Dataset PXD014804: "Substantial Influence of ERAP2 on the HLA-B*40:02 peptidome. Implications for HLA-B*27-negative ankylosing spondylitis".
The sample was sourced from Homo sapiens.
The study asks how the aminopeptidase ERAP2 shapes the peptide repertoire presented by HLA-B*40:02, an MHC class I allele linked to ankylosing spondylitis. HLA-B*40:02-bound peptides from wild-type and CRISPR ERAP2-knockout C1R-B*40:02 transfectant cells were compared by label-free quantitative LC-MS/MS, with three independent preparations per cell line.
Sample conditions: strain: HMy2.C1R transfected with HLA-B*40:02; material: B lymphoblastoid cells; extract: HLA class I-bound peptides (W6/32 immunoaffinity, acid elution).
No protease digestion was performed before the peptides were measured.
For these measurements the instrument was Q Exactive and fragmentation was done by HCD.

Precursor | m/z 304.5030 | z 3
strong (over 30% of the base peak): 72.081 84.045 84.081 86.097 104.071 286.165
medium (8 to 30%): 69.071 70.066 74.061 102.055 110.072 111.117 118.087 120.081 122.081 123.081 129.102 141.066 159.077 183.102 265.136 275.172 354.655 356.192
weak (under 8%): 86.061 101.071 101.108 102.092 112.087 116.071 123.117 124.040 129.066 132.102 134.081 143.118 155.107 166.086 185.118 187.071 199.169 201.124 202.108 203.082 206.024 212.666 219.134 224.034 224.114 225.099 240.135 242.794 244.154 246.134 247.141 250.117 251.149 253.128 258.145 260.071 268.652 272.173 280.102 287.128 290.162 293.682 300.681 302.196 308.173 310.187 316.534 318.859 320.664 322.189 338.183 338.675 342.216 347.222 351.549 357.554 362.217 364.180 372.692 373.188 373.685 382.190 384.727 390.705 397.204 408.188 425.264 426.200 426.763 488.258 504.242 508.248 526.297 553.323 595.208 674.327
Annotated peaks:
84.045 imm. E-18
84.081 imm. K-17
86.097 imm. L/I
101.071 imm. Q
101.108 a1
102.055 imm. E
110.072 imm. H
132.102 y1
201.124 y2-18
219.134 y2
240.135 b2-18
258.145 b2
338.183 y3-18
338.675 b6-17(2+)
356.192 y3
382.190 b7-17(2+)
390.705 b7(2+)
426.200 b4-17
526.297 y5
Assignment: KEQGIHSL
Chance of being right: 0.99
Other candidates: none
PTMs: none
Formula: C39H66N12O13
Calculated mass: 910.4872 Da
Share of listed intensity explained: 28%
Cleavages seen: 5 of 7
Protein: Mitochondrial disaggregase (CLPB, Q9H078)
Location: 207-214
Precursor neutral mass: 910.487 Da